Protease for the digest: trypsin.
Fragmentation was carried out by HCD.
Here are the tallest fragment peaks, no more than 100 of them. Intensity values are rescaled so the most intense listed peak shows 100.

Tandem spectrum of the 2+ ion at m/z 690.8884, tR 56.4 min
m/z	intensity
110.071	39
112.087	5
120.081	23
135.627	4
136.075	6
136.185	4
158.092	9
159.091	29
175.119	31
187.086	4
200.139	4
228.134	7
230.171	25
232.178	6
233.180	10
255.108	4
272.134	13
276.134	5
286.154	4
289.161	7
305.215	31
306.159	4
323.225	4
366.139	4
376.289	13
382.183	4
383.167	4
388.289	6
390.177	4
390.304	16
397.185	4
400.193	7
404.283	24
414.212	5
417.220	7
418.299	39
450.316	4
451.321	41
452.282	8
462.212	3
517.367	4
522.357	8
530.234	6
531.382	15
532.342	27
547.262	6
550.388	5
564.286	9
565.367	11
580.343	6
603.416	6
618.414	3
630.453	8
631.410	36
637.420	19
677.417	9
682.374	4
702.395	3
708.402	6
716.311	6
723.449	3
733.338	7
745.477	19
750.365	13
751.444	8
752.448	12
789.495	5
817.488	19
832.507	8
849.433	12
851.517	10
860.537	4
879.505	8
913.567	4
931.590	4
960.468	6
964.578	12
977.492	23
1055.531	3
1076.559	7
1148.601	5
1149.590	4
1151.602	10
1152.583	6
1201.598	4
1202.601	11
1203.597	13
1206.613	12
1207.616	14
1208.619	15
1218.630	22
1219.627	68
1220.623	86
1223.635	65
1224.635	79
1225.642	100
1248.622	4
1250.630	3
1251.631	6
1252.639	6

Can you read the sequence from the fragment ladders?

Since the precursor at m/z 690.8884 has charge 2+, its neutral mass is 1379.762 Da.

The y series goes from the C-terminus, and its starting value is water plus a proton (19.018):
y1 175.119: +156.101 = R
y2 289.161: +114.042 = N
y3 417.220: +128.059 = Q
y4 564.286: +147.066 = F
y5 750.365: +186.079 = W
y6 849.433: +99.068 = V
y7 977.492: +128.059 = Q
Between the last y ion and the whole peptide (MH+): 403.28 = V with the terminal +304.21

From a start of one proton (1.007), the b ions read from the N-terminal end:
b1 404.283: +403.276 = V with the terminal +304.21
b2 532.342: +128.059 = Q
b3 631.410: +99.068 = V
b4 817.488: +186.078 = W

The peptide that matches is [TMTpro]-VQVWFQNR, with a calculated mass of 1379.763 Da.

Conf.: high
Assignments: 112.09 [immonium R-NH3], 120.08 [immonium F], 158.09 [y1-NH3], 159.09 [immonium W], 175.12 [y1], 272.13 [y2-NH3], 289.16 [y2], 305.22 [whole tag], 376.29 [a1], 390.18 [internal-FQN], 400.19 [y3-NH3], 404.28 [b1], 414.21 [internal-QVW], 417.22 [y3], 462.21 [internal-WFQ], 532.34 [b2], 547.26 [y4-NH3], 564.29 [y4], 603.42 [a3], 631.41 [b3], 682.37 [parent-NH3^2], 733.34 [y5-NH3], 750.37 [y5], 789.50 [a4], 817.49 [b4], 849.43 [y6], 960.47 [y7-NH3], 977.49 [y7]